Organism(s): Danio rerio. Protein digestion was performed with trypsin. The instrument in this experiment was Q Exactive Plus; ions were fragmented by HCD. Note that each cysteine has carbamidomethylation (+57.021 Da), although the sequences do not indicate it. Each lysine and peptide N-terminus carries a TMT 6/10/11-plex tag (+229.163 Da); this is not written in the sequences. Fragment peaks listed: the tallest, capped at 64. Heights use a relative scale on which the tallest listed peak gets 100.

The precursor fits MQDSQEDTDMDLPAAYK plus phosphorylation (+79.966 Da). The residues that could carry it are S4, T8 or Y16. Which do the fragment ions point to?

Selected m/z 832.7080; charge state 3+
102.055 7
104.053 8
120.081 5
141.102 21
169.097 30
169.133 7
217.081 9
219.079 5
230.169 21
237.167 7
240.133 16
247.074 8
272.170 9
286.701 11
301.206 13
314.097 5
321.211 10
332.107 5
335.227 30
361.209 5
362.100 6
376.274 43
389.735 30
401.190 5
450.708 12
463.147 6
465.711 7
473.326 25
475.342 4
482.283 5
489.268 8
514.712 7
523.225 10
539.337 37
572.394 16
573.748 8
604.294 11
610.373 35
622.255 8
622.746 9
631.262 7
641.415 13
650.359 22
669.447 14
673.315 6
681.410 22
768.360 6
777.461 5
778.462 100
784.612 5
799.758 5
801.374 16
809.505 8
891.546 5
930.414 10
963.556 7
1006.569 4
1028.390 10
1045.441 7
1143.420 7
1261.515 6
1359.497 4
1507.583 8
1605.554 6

It sits on S4: MQDS[Phospho]QEDTDMDLPAAYK. When tested against b6 at 1028.390 and b7 at 1143.420, the placement at S4 holds and the placement at T8 does not. It is S4, and not Y16, that fits y2 at 539.337, y3 at 610.373 and y5 at 778.462.

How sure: almost certain, 99%
Marked peaks: y1 376.274 | y2 539.337 | y3 610.373 | y4 681.410 | y5 778.462 | y5++ 389.735 | y6 891.546 | y7 1006.569 | b1 361.209 | b2 489.268 | b3 604.294 | b6 1028.390 | b7 1143.420 | b9 1359.497 | b11 1605.554 | b4-H3PO4 673.315 | b5-H3PO4 801.374 | b6-H3PO4 930.414 | b7-H3PO4 1045.441 | b9-H3PO4 1261.515 | b11-H3PO4 1507.583 | internal-PA-CO 141.102 | internal-PA 169.097 | internal-DT 217.081 | internal-DM-CO 219.079 | internal-PAA 240.133 | internal-DM 247.074 | internal-DTD-H2O 314.097 | internal-DTD 332.107 | internal-DMD 362.100 | internal-DTDM 463.147 | imm E 102.055 | imm M 104.053 | whole tag 230.169